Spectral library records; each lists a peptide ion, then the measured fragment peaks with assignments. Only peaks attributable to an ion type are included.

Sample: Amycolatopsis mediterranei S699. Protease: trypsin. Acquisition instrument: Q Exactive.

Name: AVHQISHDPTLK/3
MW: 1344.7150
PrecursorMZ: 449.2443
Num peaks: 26
101.071 10 Q immonium
110.071 100 H immonium
129.102 74 y1-H2O
130.086 41 y1-NH3
143.118 72 a2
147.113 48 y1
171.113 20 b2
181.097 11 PT-H2O internal
199.108 10 PT internal
253.093 8 HD internal
260.196 19 y2
266.125 23 HQ internal
290.161 9 b3-H2O
308.171 16 b3
392.542 25 y10+++
436.230 14 b4
440.290 11 y4-H2O
444.720 29 b8++
458.297 67 y4
466.240 9 HQIS internal
511.266 10 y9-NH3++
534.765 10 b10-H2O++
549.319 9 b5
573.322 27 y5
588.309 16 y10++
910.502 11 y8
Assignment confidence: near certain, 99%

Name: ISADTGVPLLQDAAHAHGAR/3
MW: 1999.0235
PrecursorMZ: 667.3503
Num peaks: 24
173.128 14 a2
183.113 12 b2-H2O
183.148 9 PL-CO internal
201.123 13 b2
211.143 11 PL internal
217.082 7 DT internal
254.150 8 b3-H2O
274.103 9 SAD internal
303.173 6 y3
440.236 9 y4
511.274 11 y5
567.312 7 PLLQD internal
573.792 15 y11++
648.334 11 y6
670.343 6 y13-NH3++
678.859 100 y13++
719.367 8 y7
790.405 12 y8
807.434 7 y16++
900.454 6 y18++
905.433 14 y9
1033.489 19 y10
1146.578 9 y11
1356.711 34 y13
Assignment confidence: near certain, 99%

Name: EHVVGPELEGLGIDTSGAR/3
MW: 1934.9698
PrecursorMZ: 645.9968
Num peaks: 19
143.117 15 GL-CO internal
155.081 13 GP internal
171.112 9 GL internal
175.119 5 y1
267.107 10 b2
300.155 10 LEG internal
366.174 19 b3
465.241 9 b4
491.256 30 y5
522.266 10 b5
606.282 58 y6
719.366 21 y7
748.362 30 b7
776.388 100 y8
861.445 12 b8
889.467 9 y9
946.494 27 y10
1047.506 31 b10
1217.606 8 b12
Assignment confidence: near certain, 99%

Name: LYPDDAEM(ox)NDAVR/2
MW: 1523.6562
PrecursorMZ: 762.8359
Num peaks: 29
136.076 47 Y immonium
175.119 18 y1
185.092 12 PD-CO internal
213.087 22 PD internal
249.159 57 a2
274.188 3 y2
277.154 14 b2
328.114 30 PDD internal
345.224 17 y3
399.151 14 PDDA internal
460.247 3 y4
528.191 8 PDDAE internal
574.290 12 y5
592.762 24 y11-CH4SO++
615.757 10 y11-H2O++
624.760 100 y11++
657.327 10 y6-CH4SO
706.289 9 y12++
721.331 19 y6
786.374 11 y7-CH4SO
850.371 18 y7
857.405 8 y8-CH4SO
921.407 14 y8
972.439 11 y9-CH4SO
1036.438 21 y9
1087.465 13 y10-CH4SO
1151.466 21 y10
1184.516 29 y11-CH4SO
1248.509 37 y11
Assignment confidence: near certain, 99%